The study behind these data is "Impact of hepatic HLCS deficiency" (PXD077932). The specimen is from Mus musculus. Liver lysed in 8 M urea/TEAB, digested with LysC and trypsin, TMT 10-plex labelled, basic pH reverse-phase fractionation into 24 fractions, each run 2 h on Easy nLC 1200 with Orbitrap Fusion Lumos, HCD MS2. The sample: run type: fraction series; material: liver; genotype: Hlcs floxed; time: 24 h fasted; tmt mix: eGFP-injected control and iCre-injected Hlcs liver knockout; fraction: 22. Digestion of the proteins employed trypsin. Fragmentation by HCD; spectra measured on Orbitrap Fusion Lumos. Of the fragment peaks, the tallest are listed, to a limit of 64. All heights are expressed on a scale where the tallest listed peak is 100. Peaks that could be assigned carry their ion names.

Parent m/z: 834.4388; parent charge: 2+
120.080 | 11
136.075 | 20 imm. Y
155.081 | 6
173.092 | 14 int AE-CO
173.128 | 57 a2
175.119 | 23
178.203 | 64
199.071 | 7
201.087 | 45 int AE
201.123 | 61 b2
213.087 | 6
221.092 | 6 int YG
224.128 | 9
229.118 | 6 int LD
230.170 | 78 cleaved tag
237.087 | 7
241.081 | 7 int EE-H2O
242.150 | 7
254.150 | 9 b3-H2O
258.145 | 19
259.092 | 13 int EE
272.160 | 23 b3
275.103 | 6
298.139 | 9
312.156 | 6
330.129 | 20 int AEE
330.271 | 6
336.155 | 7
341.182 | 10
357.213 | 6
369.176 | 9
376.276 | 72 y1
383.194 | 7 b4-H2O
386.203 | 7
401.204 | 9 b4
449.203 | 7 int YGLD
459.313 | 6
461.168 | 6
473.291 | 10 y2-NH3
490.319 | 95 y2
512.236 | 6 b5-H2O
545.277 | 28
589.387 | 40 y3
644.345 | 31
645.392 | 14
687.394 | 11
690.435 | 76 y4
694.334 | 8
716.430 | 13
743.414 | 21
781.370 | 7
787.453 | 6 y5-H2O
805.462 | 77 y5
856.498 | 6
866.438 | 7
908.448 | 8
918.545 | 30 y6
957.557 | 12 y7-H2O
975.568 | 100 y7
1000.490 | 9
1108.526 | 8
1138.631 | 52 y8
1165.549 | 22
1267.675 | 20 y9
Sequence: SLAEEYGLDTVNK[+229.1629]
Confidence in the match: near certain
Other possibilities: none in contention
Molecular formula: C70[13C]4H119N16[15N]O26
Monoisotopic mass: 1666.8617 Da
Mass error: +0.8 ppm
Explained intensity: 69%
Bond coverage: 11 of 12
Protein: NEDD8-activating enzyme E1 regulatory subunit (Nae1, Q8VBW6)
Location: 397-409
Taxon: Mus musculus
Observed mass: 1666.863 Da
Stretches of unproven order: S1-L2